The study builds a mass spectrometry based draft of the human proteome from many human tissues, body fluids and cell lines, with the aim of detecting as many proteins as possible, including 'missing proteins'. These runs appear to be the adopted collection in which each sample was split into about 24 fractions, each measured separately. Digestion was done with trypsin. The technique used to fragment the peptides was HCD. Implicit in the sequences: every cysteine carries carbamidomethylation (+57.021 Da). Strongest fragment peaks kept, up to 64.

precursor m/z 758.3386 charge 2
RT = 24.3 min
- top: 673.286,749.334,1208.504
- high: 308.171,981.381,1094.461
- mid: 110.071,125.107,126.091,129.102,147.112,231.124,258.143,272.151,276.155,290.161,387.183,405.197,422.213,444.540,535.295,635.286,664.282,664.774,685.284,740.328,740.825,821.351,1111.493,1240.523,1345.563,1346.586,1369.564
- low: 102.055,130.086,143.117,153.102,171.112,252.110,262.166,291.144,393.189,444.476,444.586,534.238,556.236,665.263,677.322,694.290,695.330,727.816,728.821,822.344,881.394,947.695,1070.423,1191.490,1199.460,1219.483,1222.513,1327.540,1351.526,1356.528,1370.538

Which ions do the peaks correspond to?
147.11 y1, 276.16 y2, 405.20 y3, 534.24 y4, 635.29 y5, 821.35 y7, 981.38 y8, 1094.46 y9, 1208.50 y10, 1345.56 y11, 673.29 y11++, 171.11 b1, 308.17 b2, 422.21 b3, 535.30 b4, 695.33 b5, 881.39 b7, 1240.52 b10, 1369.56 b11, 685.28 b11++, 129.10 y1-H2O, 130.09 y1-NH3, 258.14 y2-H2O, 387.18 y3-H2O, 1191.49 y10-NH3, 664.28 y11-H2O++, 664.77 y11-NH3++, 290.16 b2-H2O, 291.14 b2-NH3, 677.32 b5-H2O, 1222.51 b10-H2O, 143.12 a1, 749.33 parent-H2O++, 252.11 HN internal, 102.06 Imm-E, 110.07 Imm-H

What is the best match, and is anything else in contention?
1) (ac)-KHNLCGETEEEK 99%

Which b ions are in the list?
b1, b2, b3, b4, b5, b7, b10 and b11.